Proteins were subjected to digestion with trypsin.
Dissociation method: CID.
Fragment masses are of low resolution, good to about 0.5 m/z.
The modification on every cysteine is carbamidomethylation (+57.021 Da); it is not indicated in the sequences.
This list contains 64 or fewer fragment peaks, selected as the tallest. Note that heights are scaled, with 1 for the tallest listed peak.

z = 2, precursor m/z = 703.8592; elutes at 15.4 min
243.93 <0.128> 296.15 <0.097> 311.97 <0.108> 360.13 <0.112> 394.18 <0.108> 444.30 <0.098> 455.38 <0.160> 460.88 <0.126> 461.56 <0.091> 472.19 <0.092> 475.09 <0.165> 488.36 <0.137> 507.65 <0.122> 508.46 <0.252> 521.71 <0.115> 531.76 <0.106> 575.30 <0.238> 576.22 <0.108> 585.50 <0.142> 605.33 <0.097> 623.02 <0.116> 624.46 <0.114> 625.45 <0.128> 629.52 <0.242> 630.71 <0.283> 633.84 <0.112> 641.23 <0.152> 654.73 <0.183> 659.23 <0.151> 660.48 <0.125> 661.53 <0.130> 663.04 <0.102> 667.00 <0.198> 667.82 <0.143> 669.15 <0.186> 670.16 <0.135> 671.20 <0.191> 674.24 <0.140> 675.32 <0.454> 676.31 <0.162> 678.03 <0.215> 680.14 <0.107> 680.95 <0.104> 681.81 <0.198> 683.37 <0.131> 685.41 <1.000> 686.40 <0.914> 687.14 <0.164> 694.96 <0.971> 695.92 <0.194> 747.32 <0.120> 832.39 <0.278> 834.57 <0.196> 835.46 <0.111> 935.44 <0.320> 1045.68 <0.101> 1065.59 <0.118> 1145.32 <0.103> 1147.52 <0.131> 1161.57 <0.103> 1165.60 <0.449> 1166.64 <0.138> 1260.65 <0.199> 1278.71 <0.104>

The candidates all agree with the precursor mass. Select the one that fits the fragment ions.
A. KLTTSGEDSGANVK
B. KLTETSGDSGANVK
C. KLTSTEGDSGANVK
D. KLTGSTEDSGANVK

Which one? B, KLTETSGDSGANVK.

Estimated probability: 99%
Annotation: y3 360.13, a4 444.30, b4 472.19, y5 488.36, y6 575.30, y6 isotope 576.22, prec-H2O++ 694.96, y8 747.32, b8 832.39, y10 935.44, y12-H2O 1147.52, b12 1161.57, y12 1165.60, y12 isotope 1166.64, b13 1260.65, y13 1278.71